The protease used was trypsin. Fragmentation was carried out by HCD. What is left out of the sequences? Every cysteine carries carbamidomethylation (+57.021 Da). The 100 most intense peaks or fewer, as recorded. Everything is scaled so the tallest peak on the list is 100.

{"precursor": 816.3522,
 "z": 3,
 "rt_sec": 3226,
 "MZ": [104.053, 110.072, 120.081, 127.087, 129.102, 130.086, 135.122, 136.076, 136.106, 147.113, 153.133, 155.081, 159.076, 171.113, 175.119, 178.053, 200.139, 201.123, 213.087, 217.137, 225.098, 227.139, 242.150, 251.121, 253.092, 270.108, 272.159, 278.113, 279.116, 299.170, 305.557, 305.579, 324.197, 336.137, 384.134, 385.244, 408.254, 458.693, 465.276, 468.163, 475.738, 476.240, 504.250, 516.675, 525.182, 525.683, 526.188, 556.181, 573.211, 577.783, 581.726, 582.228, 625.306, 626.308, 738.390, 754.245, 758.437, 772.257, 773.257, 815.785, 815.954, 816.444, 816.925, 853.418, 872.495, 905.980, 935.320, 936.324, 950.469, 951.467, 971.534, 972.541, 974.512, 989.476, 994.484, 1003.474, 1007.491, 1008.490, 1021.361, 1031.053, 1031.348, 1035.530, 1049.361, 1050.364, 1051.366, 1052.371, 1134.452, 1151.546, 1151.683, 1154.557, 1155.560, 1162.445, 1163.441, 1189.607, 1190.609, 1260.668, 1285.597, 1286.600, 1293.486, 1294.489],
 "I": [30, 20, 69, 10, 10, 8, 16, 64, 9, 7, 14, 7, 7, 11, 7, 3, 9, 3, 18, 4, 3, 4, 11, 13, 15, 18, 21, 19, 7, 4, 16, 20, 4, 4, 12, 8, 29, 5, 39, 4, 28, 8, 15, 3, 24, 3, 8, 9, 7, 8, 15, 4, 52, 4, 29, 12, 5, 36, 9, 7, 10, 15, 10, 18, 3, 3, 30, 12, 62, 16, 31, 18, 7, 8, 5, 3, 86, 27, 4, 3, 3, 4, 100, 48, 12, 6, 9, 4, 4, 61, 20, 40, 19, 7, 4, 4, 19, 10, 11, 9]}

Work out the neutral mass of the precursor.
Multiplying (m/z − 1.00728) by 3 gives a neutral mass of 2446.035 Da.

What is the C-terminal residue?
K, that is, lysine.

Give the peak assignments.
153.133 → y1
408.254 → y4
465.276 → y5
625.306 → y6
738.390 → y7
853.418 → y8
950.469 → y9
475.738 → y9 2+
1007.491 → y10
504.250 → y10 2+
1154.557 → y11
577.783 → y11 2+
1285.597 → y12
384.134 → b3
556.181 → b5
772.257 → b7
935.320 → b8
468.163 → b8 2+
1049.361 → b9
525.182 → b9 2+
1162.445 → b10
581.726 → b10 2+
1293.486 → b11
135.122 → y1-H2O
136.106 → y1-NH3
989.476 → y10-H2O
754.245 → b7-H2O
1031.348 → b9-H2O
516.675 → b9-NH3 2+
573.211 → b10-NH3 2+
1021.361 → a9
1134.452 → a10
127.087 → internal-GP-CO
155.081 → internal-GP
159.076 → internal-GT
213.087 → internal-PD
251.121 → internal-MF-CO
270.108 → internal-GPD
278.113 → internal-YN
279.116 → internal-MF
336.137 → internal-MFG
104.053 → immonium M
110.072 → immonium H
120.081 → immonium F
136.076 → immonium Y
476.240 → y9 2+ M+1
525.683 → b9 2+ M+1
582.228 → b10 2+ M+1
626.308 → y6 M+1
773.257 → b7 M+1
936.324 → b8 M+1
951.467 → y9 M+1
1008.490 → y10 M+1
1050.364 → b9 M+1
1051.366 → b9 M+2
1052.371 → b9 M+3
1155.560 → y11 M+1
1163.441 → b10 M+1
1286.600 → y12 M+1
1294.489 → b11 M+1

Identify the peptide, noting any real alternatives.
1. DMHGDSEYNIMFGPDICGPGTK(+6) [confident]

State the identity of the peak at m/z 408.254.
The identity of the m/z 408.254 peak is y4: the last 4 residues (PGTK), charge 1+.

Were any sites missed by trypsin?
No.

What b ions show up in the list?
b3, b5, b7, b8, b9, b10 and b11.

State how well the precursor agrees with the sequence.
Taking 816.3518 as the calculated m/z, the error equals +0.5 ppm.